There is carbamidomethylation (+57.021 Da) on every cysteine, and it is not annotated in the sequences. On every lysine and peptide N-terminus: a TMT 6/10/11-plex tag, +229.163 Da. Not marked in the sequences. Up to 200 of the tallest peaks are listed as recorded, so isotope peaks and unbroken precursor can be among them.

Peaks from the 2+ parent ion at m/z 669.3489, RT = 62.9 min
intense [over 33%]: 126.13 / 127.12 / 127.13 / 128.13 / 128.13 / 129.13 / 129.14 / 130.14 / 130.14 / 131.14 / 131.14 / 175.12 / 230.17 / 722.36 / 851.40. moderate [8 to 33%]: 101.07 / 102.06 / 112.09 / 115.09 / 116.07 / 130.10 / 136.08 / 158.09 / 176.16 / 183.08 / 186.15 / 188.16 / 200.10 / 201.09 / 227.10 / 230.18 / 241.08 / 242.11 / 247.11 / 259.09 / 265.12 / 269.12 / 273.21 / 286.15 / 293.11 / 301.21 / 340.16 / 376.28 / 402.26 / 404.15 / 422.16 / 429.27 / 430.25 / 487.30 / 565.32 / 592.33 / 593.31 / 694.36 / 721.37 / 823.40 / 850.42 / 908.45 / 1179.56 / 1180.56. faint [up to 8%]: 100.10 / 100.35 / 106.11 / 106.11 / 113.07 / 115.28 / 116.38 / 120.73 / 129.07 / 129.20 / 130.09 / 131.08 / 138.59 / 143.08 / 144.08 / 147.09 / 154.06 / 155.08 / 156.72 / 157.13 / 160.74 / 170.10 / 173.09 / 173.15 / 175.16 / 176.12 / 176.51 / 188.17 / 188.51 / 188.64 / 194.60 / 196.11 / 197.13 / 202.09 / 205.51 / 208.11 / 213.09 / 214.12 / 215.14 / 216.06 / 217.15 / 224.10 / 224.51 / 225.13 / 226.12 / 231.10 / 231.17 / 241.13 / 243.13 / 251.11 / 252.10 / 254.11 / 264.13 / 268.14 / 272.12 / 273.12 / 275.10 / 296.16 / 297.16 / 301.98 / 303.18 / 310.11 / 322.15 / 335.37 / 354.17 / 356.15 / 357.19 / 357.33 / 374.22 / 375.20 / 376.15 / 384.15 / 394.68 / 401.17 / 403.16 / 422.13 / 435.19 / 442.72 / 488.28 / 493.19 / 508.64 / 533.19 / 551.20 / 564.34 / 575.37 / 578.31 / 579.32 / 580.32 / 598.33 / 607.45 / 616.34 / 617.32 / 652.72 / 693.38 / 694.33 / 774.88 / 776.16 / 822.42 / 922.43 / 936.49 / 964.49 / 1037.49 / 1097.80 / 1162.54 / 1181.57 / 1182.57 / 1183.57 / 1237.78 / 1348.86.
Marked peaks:
y1 +R: 175.12
y2 +Q: 303.18
y5 +AEL: 616.34
y7 +YE: 908.45
y8 +E: 1037.49
b1 +A: 301.21
b2 +E: 430.25
b3 +Y: 593.31
b4 +E: 722.36
b6 +AE: 922.43
y1-NH3: 158.09
y2-NH3: 286.15
y5-H2O: 598.33
a1: 273.21
a2: 402.26
a3: 565.32
a4: 694.36
internal EYE-H2O: 404.15
internal EYE: 422.16
internal EYEA: 493.19
imm(Q): 101.07
imm(E): 102.06
imm(R-NH3): 112.09
imm(Y): 136.08
tag ion: 230.17
reporter: 126.13
reporter: 127.12
reporter: 127.13
reporter: 128.13
reporter: 128.13
reporter: 129.13
reporter: 129.14
reporter: 130.14
reporter: 130.14
reporter: 131.14
reporter: 131.14
y1 M+1: 176.12
tag ion M+1: 231.17
Top hit: AEYEAELQR, moderate, 70%; or AEYEEALQR, very low, 25%
The order of two neighbouring residues is in doubt.
Observed mass: 1336.683 Da

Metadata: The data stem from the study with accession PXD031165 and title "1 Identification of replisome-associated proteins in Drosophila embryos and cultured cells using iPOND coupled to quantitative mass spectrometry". In terms of species, the sample is from Drosophila melanogaster. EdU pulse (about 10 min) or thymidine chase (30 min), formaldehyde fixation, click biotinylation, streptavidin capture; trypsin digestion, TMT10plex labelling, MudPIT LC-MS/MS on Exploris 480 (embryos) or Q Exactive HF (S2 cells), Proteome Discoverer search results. Sample conditions: material: whole embryos; time: 3-5 h after egg laying (post-MZT); extract: iPOND streptavidin pull-down of EdU-labelled nascent chromatin; multiplexed conditions: EdU pulse and thymidine chase replicates. The peptides come from proteins digested with trypsin. Fragmentation used: HCD.